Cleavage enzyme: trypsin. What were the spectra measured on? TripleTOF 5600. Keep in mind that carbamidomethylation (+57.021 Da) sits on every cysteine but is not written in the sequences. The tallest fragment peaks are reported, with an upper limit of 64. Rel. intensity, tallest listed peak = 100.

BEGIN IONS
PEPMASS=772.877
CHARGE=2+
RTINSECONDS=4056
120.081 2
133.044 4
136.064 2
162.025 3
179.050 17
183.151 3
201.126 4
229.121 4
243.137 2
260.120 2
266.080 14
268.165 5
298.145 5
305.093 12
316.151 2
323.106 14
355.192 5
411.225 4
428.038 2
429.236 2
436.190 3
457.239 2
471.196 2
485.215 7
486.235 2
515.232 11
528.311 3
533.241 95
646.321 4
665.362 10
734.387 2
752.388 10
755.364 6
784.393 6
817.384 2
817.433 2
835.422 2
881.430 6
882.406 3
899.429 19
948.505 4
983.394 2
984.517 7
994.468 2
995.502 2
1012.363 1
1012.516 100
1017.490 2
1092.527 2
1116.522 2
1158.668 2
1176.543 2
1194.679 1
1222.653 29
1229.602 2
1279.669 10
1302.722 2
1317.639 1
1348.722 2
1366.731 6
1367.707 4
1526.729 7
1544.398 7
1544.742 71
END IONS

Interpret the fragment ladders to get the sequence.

Given a precursor m/z of 772.877 and a charge of 2+, the neutral mass equals 1543.739 Da.

y series from the C-terminal end, starting value H2O + H+ (19.018):
y1 179.050: +160.032 = C(+57.02)
y2 266.080: +87.030 = S
y3 323.106: +57.026 = G
y4 436.190: +113.084 = L/I
y5 533.241: +97.051 = P
y6 646.321: +113.080 = L/I
y(n) 1116.522: +470.201 = a gap that this step does not resolve
y(n) 1229.602: +113.080 = L/I
Gap between the last y ion and the whole peptide (MH+): 315.14 = a gap that this step does not resolve

b ladder as read from the N-terminus, with a proton (1.007) as the base:
b2 229.121: +228.114 = tentatively D + L/I, or E + V, order unknown
b3 316.151: +87.030 = S
b4 429.236: +113.085 = L/I
b5 528.311: +99.075 = V
b6 665.362: +137.051 = H
b7 752.388: +87.026 = S
b8 899.429: +147.041 = M(+15.99)
b9 1012.516: +113.087 = L/I
b11 1222.653: +210.137 = tentatively L/I + P, order unknown
b12 1279.669: +57.016 = G
Remaining mass between the last b ion and MH+ - H2O: 247.07 = tentatively C(+57.02) + S, order unknown

Reading, N- to C-terminus: [gap 228.114]SLVHSM(ox)LPLGSC (unresolved stretches are given as masses). L is written for L/I.

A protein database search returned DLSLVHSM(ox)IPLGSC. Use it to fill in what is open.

228.114 = DL (calculated 228.111)
Whole peptide: calculated 1543.737 Da, measured 1543.739.

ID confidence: 99%
Annotation: 133.044 -> Imm-C(cam); 179.050 -> y(1); 201.126 -> a(2); 229.121 -> b(2); 266.080 -> y(2); 268.165 -> int. PLG; 298.145 -> b(3)-H2O; 305.093 -> y(3)-H2O; 316.151 -> b(3); 323.106 -> y(3); 411.225 -> b(4)-H2O; 429.236 -> b(4); 436.190 -> y(4); 515.232 -> y(5)-H2O; 528.311 -> b(5); 533.241 -> y(5); 646.321 -> y(6); 665.362 -> b(6); 734.387 -> b(7)-H2O; 752.388 -> b(7); 881.430 -> b(8)-H2O; 899.429 -> b(8); 984.517 -> a(9); 1012.516 -> b(9); 1116.522 -> y(10); 1222.653 -> b(11); 1229.602 -> y(11); 1279.669 -> b(12); 1544.742 -> precursor